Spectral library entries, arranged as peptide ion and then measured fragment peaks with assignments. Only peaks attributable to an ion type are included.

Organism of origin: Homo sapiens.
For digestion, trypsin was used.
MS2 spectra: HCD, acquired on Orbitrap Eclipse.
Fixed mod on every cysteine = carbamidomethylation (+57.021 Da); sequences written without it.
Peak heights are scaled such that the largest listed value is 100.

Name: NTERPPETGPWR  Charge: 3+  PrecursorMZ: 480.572
1) 175.119   59 y1
2) 229.629   28 y3²⁺
3) 258.139   26 y4²⁺
4) 361.198   26 y2
5) 458.252   49 y3
6) 515.271   53 y4
7) 548.289   43 y9²⁺
8) 612.809   100 y10²⁺
9) 616.324   87 y5
10) 654.325   20 y11-H2O²⁺
11) 663.328   49 y11²⁺
12) 939.473   47 y8
Assignment confidence: very high

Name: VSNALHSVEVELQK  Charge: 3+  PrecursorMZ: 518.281
1) 129.102   69 y1-H2O
2) 130.086   25 y1-NH3
3) 147.112   52 y1
4) 159.113   40 a2
5) 187.107   20 b2
6) 258.142   23 y2-NH3
7) 273.118   42 internal SNA
8) 275.172   19 y2
9) 388.256   17 y3
10) 500.281   16 y4-NH3
11) 526.272   13 y9-NH3²⁺
12) 534.784   27 y9²⁺
13) 683.872   15 y12²⁺
14) 718.385   26 y13-H2O²⁺
15) 727.382   82 y13²⁺
16) 745.419   100 y6
17) 844.479   18 y7
18) 931.503   64 y8
19) 937.469   17 b9
20) 1068.568   48 y9
Assignment confidence: very high